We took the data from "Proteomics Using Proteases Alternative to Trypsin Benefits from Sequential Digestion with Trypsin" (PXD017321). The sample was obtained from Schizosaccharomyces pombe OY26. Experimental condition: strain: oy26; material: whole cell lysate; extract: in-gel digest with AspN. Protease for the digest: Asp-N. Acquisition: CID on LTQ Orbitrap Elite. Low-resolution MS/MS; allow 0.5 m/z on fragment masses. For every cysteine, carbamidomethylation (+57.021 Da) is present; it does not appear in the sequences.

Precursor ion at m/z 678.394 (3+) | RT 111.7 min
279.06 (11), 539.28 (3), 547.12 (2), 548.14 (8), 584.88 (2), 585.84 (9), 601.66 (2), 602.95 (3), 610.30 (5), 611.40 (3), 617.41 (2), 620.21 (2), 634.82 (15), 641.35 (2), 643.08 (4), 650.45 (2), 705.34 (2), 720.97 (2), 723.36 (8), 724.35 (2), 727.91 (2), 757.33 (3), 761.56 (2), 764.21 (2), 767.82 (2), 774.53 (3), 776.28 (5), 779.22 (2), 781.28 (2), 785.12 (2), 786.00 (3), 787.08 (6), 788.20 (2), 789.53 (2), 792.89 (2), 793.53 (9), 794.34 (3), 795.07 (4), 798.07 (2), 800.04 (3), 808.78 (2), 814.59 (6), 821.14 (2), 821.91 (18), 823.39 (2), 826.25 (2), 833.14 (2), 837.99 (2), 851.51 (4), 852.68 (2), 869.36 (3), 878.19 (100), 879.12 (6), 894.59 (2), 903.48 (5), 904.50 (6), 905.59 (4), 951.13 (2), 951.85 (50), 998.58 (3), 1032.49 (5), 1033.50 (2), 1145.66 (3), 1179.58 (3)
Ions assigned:
- 279.06: y2
- 585.84: b16³⁺
- 634.82: b17³⁺
- 705.34: y6
- 786.00: b14²⁺
- 821.91: b15²⁺
- 878.19: b16²⁺
- 951.85: b17²⁺
- 1032.49: b9
- 1033.50: b9 iso1
Top candidate: DIISYKIAKPAQELAIFL
Assignment confidence: 99%
Lower-ranked matches: -
Elemental formula: C97H157N21O26; Species: Schizosaccharomyces pombe; Measured neutral mass: 2032.160 Da; Stretches of unproven order: D1-K9, P10-Q12, E13-L14